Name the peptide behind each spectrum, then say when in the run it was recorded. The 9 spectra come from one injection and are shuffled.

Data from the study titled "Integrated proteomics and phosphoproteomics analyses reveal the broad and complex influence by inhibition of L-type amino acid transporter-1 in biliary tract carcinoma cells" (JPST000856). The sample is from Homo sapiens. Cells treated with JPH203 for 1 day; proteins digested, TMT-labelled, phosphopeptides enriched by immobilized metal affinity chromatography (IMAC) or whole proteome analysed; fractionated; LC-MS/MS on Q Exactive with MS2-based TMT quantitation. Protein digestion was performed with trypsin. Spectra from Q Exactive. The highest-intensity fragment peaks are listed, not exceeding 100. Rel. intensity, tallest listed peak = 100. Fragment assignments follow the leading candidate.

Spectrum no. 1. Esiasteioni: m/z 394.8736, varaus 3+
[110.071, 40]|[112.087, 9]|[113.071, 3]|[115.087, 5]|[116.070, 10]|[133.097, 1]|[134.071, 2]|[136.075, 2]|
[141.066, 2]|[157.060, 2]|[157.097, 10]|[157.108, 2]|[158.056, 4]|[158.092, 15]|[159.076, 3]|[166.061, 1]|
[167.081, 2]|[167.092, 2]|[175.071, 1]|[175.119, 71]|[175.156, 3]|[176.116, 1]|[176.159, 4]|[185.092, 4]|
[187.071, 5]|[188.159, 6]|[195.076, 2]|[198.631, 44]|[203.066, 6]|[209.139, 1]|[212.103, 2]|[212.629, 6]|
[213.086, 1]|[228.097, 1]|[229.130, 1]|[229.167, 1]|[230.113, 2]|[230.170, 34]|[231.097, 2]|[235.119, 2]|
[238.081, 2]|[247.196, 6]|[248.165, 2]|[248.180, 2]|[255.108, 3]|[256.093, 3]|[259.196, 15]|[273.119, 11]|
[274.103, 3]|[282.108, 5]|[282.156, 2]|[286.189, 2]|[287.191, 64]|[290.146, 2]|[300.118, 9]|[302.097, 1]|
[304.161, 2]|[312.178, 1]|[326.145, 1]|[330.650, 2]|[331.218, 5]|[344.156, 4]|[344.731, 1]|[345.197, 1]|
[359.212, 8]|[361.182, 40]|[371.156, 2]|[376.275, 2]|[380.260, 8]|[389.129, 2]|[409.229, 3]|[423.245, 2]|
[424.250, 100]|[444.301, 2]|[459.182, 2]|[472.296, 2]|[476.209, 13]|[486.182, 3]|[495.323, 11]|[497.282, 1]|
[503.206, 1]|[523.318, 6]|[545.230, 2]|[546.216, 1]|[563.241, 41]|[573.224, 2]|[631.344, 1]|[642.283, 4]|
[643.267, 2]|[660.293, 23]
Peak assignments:
- 424.250: b2
- 175.119: y1
- 287.191: b1
- 563.241: y5
- 361.182: y3
- 110.071: immonium H
- 230.170: whole tag
- 660.293: y6
- 259.196: a1
- 158.092: y1-NH3
- 476.209: y4
- 495.323: a3
- 273.119: y2-NH3
- 157.097: internal PS-CO
- 300.118: internal PSD
- 112.087: immonium R-NH3
- 203.066: internal SD
- 212.629: b2 2+
- 523.318: b3
- 187.071: internal DA
- 282.108: internal PSD-H2O
- 344.156: y3-NH3
- 185.092: internal PS
- 642.283: y6-H2O
- 159.076: internal DA-CO
- 274.103: internal SDA
- 256.093: internal SDA-H2O
- 486.182: internal PSDAD
- 157.108: y1-H2O
- 389.129: internal SDAD
- 330.650: y6 2+
- 459.182: y4-NH3
- 371.156: internal PSDA
- 643.267: y6-NH3
- 290.146: y2
- 545.230: y5-H2O
- 167.081: internal PS-H2O
- 546.216: y5-NH3
- 302.097: internal DAD
- 175.071: internal SD-CO
- 345.197: b5-H2O 2+
Top candidate: [+229.1629]-GHVPSDADR
Confidence in the match: 99%
Recorded at 33.9 min

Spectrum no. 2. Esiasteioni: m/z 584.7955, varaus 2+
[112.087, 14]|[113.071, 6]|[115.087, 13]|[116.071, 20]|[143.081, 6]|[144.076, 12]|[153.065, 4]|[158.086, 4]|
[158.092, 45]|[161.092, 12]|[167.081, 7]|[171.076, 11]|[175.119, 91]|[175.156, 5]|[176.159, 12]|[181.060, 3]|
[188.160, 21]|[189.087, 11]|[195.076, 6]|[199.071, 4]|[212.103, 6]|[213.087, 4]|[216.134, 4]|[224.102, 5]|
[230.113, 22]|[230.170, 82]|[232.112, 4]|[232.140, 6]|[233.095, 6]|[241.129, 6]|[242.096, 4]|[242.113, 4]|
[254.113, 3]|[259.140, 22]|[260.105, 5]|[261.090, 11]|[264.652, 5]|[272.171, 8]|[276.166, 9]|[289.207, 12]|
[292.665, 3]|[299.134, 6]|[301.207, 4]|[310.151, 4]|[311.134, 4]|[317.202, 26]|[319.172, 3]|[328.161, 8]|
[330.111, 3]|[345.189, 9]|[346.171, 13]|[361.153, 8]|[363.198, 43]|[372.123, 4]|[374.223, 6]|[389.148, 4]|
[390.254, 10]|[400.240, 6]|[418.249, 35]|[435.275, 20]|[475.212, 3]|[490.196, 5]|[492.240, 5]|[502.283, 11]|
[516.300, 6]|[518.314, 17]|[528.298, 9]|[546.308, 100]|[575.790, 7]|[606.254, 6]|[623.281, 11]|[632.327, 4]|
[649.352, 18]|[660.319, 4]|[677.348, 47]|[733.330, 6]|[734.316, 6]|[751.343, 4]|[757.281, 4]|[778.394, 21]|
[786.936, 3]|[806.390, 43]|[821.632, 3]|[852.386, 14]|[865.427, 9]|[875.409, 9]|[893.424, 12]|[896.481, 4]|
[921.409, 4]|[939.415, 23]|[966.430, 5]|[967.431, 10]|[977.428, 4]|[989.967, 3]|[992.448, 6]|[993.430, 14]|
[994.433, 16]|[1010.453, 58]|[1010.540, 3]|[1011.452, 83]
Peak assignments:
- 546.308: b3
- 175.119: y1
- 230.170: whole tag
- 677.348: b4
- 158.092: y1-NH3
- 363.198: y3
- 806.390: b5
- 418.249: b2
- 317.202: b1
- 259.140: y2-NH3
- 230.113: internal TQ
- 778.394: a5
- 649.352: a4
- 518.314: a3
- 112.087: immonium R-NH3
- 852.386: y7
- 346.171: y3-NH3
- 893.424: b6
- 161.092: internal ST-CO
- 289.207: a1
- 189.087: internal ST
- 623.281: y5
- 261.090: internal ME
- 171.076: internal ST-H2O
- 390.254: a2
- 528.298: b3-H2O
- 865.427: a6
- 276.166: y2
- 345.189: y3-H2O
- 875.409: b6-H2O
- 361.153: internal TQM
- 575.790: precursor-H2O 2+
- 400.240: b2-H2O
- 734.316: y6-NH3
- 212.103: internal TQ-H2O
- 233.095: internal ME-CO
- 733.330: y6-H2O
- 606.254: y5-NH3
- 492.240: y4
- 490.196: internal TQME
- 260.105: internal QM
- 751.343: y6
- 660.319: b4-NH3
- 232.112: internal QM-CO
- 389.148: internal QME
- 475.212: y4-NH3
Top candidate: [+229.1629]-STQMESTR
Confidence in the match: 99%
Recorded at 36.0 min

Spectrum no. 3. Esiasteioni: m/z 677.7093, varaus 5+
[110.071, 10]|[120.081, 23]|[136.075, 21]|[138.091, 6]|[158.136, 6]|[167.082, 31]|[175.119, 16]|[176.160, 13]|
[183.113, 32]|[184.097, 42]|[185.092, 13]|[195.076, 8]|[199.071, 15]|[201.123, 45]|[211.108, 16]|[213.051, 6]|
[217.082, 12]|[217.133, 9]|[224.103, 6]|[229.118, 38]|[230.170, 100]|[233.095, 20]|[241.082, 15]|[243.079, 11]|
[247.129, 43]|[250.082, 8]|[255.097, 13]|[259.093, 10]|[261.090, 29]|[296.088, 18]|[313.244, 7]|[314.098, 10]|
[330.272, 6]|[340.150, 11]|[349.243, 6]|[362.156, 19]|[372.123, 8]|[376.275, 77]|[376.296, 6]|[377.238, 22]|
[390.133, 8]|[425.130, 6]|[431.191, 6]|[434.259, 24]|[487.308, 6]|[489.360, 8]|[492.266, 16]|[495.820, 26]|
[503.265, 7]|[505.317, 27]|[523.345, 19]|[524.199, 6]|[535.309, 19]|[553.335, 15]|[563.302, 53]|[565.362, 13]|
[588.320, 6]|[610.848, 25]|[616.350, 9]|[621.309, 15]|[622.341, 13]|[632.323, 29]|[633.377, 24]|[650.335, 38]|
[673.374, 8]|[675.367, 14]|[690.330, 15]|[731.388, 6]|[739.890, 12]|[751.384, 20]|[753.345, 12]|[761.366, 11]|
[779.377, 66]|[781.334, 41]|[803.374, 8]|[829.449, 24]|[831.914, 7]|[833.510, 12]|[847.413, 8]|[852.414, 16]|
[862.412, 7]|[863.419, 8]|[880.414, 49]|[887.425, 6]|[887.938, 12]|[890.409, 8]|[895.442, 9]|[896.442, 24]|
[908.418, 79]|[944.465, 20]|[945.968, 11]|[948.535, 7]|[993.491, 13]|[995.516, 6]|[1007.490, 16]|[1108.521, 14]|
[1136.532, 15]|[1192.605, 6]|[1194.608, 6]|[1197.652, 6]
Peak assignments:
- 230.170: whole tag
- 908.418: b6
- 376.275: y1
- 779.377: b5
- 563.302: b3
- 650.335: b4
- 632.323: b4-H2O
- 505.317: y2
- 495.820: y4 2+
- 610.848: y6 2+
- 896.442: y11-H3PO4 2+
- 633.377: y3
- 434.259: b2
- 120.081: immonium F
- 377.238: b1
- 751.384: a5
- 535.309: a3
- 1007.490: b7
- 1136.532: b8
- 553.335: y5 2+
- 675.367: y7 2+
- 622.341: a4
- 739.890: y8 2+
- 945.968: y12-H3PO4 2+
- 761.366: b5-H2O
- 616.350: y3-NH3
- 890.409: b6-H2O
- 372.123: internal EME-H2O
- 390.133: internal EME
- 831.914: y10-H3PO4 2+
- 487.308: y2-H2O
- 349.243: a1
- 588.320: internal DDK[+229.1629]
Top candidate: [+229.1629]-FGESEEVEMEVES[+79.9663]DEEDDK[+229.1629]QEK[+229.1629]
Confidence in the match: 99%
Recorded at 104.6 min

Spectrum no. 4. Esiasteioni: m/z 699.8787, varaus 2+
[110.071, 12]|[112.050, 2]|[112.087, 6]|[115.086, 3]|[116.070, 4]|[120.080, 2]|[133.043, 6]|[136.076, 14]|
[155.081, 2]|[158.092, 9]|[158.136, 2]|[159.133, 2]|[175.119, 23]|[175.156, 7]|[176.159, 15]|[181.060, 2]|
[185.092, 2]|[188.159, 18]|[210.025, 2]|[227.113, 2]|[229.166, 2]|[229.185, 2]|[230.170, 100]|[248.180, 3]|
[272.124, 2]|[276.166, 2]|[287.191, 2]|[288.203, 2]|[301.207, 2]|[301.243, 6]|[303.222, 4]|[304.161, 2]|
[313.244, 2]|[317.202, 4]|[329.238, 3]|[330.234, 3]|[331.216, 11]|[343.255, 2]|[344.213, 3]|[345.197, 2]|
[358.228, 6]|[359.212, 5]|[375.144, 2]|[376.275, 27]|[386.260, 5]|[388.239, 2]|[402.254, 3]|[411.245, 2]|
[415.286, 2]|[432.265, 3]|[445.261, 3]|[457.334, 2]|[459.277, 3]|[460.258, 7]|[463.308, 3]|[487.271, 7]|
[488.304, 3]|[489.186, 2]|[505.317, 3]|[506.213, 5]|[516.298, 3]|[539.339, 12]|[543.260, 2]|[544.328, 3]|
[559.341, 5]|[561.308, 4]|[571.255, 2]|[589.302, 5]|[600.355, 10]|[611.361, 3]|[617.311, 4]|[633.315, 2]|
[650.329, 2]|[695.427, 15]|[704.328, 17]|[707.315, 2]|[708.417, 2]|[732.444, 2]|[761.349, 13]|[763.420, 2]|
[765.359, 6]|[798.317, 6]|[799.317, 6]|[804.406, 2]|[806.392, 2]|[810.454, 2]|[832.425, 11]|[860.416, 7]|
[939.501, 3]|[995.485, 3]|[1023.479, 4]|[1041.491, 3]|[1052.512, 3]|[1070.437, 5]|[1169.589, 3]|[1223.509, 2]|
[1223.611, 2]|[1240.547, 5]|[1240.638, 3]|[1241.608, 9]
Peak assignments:
- 230.170: whole tag
- 376.275: y1
- 704.328: b4
- 695.427: y4
- 136.076: immonium Y
- 761.349: b5
- 539.339: y2
- 331.216: b1
- 832.425: a6
- 460.258: b2
- 860.416: b6
- 589.302: b3
- 303.222: a1
- 1023.479: b7
- 561.308: a3
- 432.265: a2
- 995.485: a7
- 939.501: y6
- 272.124: internal DGV
- 810.454: y5
Top candidate: [+229.1629]-TEEDGVYK[+229.1629]
Confidence in the match: 99%
Probably mixed in: [+229.1629]-VGVDYEGGGC[+57.0215]R, 2+, precursor 699.34. Ions: y1 175.119, b2 386.260, y5 506.213, b4 600.355, b5 763.420, y7 798.317
Recorded at 59.7 min

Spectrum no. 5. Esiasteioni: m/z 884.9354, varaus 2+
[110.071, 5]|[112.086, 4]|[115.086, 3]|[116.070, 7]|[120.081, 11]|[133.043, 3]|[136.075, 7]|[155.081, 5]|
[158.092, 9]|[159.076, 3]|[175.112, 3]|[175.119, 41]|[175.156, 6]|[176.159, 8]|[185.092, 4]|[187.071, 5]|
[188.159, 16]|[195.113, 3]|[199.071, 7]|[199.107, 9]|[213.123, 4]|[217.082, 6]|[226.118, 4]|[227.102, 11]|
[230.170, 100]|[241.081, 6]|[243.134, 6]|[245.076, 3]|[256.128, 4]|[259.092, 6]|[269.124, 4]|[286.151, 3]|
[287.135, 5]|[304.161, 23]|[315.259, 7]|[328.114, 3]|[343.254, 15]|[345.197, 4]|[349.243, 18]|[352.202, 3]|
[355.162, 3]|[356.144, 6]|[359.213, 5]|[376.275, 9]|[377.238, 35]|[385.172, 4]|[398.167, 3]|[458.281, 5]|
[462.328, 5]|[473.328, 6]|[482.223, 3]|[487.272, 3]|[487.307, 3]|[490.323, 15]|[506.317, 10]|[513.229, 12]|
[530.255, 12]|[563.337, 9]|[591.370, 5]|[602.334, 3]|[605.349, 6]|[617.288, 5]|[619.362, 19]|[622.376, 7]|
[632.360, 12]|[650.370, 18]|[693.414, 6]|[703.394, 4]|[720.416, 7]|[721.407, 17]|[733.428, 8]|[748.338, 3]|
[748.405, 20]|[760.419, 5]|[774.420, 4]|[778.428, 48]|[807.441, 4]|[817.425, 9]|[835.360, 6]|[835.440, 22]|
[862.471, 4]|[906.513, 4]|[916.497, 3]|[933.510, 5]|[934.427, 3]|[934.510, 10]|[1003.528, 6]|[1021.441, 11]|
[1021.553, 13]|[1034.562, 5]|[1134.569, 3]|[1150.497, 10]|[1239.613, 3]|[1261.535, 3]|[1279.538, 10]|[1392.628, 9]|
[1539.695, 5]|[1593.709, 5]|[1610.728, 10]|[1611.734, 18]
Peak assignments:
- 230.170: whole tag
- 175.119: y1
- 377.238: b1
- 304.161: y2
- 835.440: b5
- 748.405: b4
- 619.362: b3
- 349.243: a1
- 490.323: b2
- 513.229: y4-NH3
- 530.255: y4
- 120.081: immonium F
- 934.510: b6
- 1150.497: y10
- 1279.538: y11
- 817.425: b5-H2O
- 1392.628: y12
- 158.092: y1-NH3
- 720.416: a4
- 356.144: internal PEE
- 1003.528: b7-H2O
- 835.360: y7
- 591.370: a3
- 287.135: y2-NH3
- 462.328: a2
- 617.288: y5
- 807.441: a5
- 112.086: immonium R-NH3
- 906.513: a6
- 934.427: y8
- 916.497: b6-H2O
- 1134.569: b8-H2O
- 1239.613: b9
- 1261.535: y11-H2O
- 286.151: y2-H2O
Top candidate: [+229.1629]-FLEESVSMSPEER
Confidence in the match: 99%
Recorded at 98.8 min

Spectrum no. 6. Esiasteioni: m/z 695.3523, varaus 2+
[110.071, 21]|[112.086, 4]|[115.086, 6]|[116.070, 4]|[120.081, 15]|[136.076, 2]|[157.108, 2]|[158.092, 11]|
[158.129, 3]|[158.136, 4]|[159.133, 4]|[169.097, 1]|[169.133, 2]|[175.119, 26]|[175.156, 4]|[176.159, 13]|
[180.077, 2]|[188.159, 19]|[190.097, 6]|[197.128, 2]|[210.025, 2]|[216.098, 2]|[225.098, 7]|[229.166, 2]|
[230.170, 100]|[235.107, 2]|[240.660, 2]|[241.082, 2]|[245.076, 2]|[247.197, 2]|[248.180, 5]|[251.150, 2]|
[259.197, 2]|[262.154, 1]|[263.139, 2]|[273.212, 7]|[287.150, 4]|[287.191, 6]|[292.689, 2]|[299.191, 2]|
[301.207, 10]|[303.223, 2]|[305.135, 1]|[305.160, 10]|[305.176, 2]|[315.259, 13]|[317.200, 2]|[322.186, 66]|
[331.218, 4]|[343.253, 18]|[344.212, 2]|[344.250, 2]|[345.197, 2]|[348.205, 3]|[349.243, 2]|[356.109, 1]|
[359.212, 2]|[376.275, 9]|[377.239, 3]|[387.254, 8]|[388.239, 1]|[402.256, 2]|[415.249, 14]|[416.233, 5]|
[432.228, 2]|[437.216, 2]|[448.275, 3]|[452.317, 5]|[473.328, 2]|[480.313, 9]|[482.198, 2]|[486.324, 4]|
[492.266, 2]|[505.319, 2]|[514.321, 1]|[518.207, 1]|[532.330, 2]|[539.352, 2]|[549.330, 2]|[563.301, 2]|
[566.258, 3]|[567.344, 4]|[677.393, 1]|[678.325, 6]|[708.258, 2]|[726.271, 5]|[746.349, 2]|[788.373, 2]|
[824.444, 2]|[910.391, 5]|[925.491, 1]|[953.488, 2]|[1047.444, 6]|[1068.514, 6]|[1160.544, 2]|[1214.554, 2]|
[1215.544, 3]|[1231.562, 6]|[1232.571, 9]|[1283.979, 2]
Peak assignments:
- 230.170: whole tag
- 322.186: y2
- 175.119: y1
- 110.071: immonium H
- 343.253: b1
- 120.081: immonium F
- 315.259: a1
- 158.092: y1-NH3
- 305.160: y2-NH3
- 480.313: b2
- 1047.444: y8
- 1068.514: b7
- 910.391: y7
- 452.317: a2
- 567.344: b3
- 112.086: immonium R-NH3
- 566.258: y4
- 348.205: b4 2+
- 549.330: b3-H2O
- 953.488: b6
- 437.216: y3
- 157.108: y1-H2O
- 539.352: a3
- 824.444: b5
- 482.198: internal HSQE
- 677.393: b4-H2O
- 925.491: a6
Top candidate: [+229.1629]-LHSQEEDFR
Confidence in the match: 99%
Recorded at 52.2 min

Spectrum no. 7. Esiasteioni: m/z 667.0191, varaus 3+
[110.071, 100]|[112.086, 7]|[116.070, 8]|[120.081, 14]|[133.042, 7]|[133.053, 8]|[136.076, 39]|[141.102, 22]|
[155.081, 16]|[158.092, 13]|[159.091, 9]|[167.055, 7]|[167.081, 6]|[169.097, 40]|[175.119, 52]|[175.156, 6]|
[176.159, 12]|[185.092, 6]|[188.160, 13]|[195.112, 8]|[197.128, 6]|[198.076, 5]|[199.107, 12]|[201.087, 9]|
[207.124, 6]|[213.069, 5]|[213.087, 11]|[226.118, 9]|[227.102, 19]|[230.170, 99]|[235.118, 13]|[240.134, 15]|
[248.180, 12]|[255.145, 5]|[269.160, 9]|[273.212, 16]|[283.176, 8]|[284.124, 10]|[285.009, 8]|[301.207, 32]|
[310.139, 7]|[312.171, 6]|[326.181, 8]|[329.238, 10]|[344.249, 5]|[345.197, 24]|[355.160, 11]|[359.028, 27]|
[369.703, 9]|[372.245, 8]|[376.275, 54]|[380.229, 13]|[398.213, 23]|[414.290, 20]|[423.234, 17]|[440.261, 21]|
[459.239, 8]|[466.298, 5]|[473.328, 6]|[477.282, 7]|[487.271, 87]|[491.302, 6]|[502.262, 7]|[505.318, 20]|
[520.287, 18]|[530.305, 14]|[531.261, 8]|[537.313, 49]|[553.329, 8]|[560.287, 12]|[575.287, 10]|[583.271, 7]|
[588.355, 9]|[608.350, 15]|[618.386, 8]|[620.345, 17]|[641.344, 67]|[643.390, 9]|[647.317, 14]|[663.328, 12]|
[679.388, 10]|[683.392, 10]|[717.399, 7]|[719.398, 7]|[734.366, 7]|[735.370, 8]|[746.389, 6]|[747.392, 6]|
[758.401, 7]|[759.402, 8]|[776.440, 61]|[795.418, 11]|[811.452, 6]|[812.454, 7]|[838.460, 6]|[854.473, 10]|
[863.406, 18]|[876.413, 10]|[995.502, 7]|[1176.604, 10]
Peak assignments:
- 230.170: whole tag
- 487.271: b3
- 641.344: b5
- 776.440: y8
- 175.119: y1
- 537.313: y5
- 301.207: b1
- 440.261: y4
- 520.287: y5-NH3
- 423.234: y4-NH3
- 273.212: a1
- 240.134: internal PAA
- 608.350: y6
- 158.092: y1-NH3
- 355.160: internal PGAE
- 795.418: b7
- 679.388: y7
- 284.124: internal ADP
- 226.118: internal PGA
- 269.160: y5 2+
- 326.181: y3-NH3
- 372.245: b2
- 112.086: immonium R-NH3
- 995.502: b9
- 583.271: internal PGAELD
- 344.249: a2
Top candidate: [+229.1629]-AADPGPGAELDPAAPPPAR
Confidence in the match: 99%
Recorded at 74.8 min

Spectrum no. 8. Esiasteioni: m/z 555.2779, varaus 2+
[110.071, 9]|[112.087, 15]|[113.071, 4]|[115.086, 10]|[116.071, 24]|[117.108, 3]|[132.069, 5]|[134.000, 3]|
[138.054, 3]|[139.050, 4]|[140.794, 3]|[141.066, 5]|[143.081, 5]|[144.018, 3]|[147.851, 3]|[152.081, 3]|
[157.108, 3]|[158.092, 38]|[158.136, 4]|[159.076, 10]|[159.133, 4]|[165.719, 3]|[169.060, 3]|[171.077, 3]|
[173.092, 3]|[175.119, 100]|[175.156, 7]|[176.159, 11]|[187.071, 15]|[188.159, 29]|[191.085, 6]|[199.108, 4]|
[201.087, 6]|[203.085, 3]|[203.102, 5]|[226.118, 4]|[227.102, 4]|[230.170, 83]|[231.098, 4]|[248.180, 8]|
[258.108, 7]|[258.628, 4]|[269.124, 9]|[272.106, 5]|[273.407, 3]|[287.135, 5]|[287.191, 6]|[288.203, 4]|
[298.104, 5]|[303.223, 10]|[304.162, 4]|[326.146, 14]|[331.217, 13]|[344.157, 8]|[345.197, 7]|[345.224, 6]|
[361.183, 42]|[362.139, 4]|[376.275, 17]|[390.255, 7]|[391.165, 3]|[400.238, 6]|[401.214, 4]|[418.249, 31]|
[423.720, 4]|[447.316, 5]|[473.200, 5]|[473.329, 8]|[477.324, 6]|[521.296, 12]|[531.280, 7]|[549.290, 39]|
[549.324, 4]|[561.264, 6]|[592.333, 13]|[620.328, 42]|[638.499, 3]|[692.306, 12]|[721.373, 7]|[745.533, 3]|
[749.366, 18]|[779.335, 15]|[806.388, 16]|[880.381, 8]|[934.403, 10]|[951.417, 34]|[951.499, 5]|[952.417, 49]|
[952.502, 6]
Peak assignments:
- 175.119: y1
- 230.170: whole tag
- 361.183: y3
- 620.328: b4
- 549.290: b3
- 158.092: y1-NH3
- 418.249: b2
- 749.366: b5
- 806.388: b6
- 112.087: immonium R-NH3
- 187.071: internal EG
- 779.335: y7
- 592.333: a4
- 331.217: b1
- 521.296: a3
- 692.306: y6
- 159.076: internal EG-CO
- 303.223: a1
- 344.157: y3-NH3
- 721.373: a5
- 390.255: a2
- 258.108: internal AEG
- 531.280: b3-H2O
- 400.238: b2-H2O
- 561.264: y5
- 201.087: internal AE
- 287.135: y2-NH3
- 473.200: y4-NH3
- 304.162: y2
- 203.085: internal MA
- 157.108: y1-H2O
- 173.092: internal AE-CO
- 169.060: internal EG-H2O
Top candidate: [+229.1629]-TSMAEGER
Confidence in the match: 99%
Recorded at 38.9 min

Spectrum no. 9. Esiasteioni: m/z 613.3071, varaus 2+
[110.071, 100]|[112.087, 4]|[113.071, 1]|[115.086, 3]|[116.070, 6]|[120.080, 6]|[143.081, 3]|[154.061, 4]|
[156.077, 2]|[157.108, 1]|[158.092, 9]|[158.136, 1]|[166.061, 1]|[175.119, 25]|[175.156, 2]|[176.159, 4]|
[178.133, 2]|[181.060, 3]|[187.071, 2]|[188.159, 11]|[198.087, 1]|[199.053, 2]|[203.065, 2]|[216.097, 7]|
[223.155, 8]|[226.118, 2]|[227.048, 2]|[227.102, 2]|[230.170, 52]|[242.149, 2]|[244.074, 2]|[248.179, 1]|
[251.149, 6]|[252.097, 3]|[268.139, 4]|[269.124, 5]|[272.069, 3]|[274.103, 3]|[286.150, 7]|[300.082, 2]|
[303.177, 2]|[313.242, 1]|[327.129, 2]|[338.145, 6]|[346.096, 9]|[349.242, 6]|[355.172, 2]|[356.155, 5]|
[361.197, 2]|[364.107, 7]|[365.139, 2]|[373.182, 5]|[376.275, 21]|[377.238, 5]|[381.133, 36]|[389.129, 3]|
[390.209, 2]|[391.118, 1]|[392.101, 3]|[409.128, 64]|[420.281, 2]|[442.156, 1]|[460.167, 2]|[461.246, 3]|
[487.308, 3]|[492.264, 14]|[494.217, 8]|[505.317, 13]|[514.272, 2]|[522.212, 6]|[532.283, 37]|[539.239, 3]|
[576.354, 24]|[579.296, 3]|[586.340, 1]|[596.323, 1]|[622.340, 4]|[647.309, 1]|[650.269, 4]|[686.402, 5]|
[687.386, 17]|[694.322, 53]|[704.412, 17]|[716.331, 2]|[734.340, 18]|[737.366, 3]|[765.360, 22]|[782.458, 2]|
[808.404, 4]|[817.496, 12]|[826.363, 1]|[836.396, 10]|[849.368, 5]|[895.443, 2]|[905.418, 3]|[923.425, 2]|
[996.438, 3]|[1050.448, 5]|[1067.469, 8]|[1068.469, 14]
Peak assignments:
- 694.322: b4
- 230.170: whole tag
- 532.283: y5
- 175.119: y1
- 765.360: b5
- 734.340: y7
- 492.264: b2
- 836.396: b6
- 158.092: y1-NH3
- 286.150: y2-NH3
- 349.242: a1
- 120.080: immonium F
- 377.238: b1
- 849.368: y8
- 373.182: y3-NH3
- 112.087: immonium R-NH3
- 808.404: a6
- 274.103: internal SDA
- 579.296: b3
- 737.366: a5
- 461.246: y4
- 389.129: internal DSDA
- 905.418: b7-H2O
- 303.177: y2
- 390.209: y3
- 716.331: y7-H2O
- 923.425: b7
- 514.272: y5-H2O
- 647.309: y6
- 157.108: y1-H2O
Top candidate: [+229.1629]-FDSDAASQR
Confidence in the match: 99%
Recorded at 50.1 min